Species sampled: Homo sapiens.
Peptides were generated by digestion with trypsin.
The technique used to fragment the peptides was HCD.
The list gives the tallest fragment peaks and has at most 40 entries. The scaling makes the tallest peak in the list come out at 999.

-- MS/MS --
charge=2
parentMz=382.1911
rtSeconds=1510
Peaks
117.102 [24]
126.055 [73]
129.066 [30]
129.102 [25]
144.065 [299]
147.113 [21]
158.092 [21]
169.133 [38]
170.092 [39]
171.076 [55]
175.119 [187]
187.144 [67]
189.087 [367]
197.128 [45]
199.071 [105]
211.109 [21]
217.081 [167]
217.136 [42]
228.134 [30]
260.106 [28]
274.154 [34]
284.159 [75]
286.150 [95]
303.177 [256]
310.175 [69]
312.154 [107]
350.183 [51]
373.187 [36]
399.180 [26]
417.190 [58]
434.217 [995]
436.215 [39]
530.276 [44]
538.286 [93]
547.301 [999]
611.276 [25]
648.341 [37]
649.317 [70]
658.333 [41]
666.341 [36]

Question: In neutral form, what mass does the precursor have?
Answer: The value is 762.368 Da, the product of (m/z − 1.00728) and 2.

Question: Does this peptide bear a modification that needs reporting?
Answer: No, none.

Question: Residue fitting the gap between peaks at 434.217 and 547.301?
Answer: That is a gap of 113.084, so it matches leucine or isoleucine (L/I) (residue mass 113.084).

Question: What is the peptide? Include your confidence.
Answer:
- DTLMQR: secure

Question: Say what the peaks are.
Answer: 158.092 (y1-NH3), 175.119 (y1), 189.087 (a2), 199.071 (b2-H2O), 217.081 (b2), 260.106 (int. MQ), 274.154 (y4^2), 286.150 (y2-NH3), 303.177 (y2), 312.154 (b3-H2O), 373.187 (precursor-H2O^2), 417.190 (y3-NH3), 434.217 (y3), 530.276 (y4-NH3), 547.301 (y4)

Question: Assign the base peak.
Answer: At m/z 547.301 the ion is y4, which denotes the last 4 residues (LMQR), charge 1+.

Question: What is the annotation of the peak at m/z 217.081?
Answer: Peak m/z 217.081 -> b2: the first 2 residues (DT), charge 1+.

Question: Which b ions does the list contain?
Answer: b2.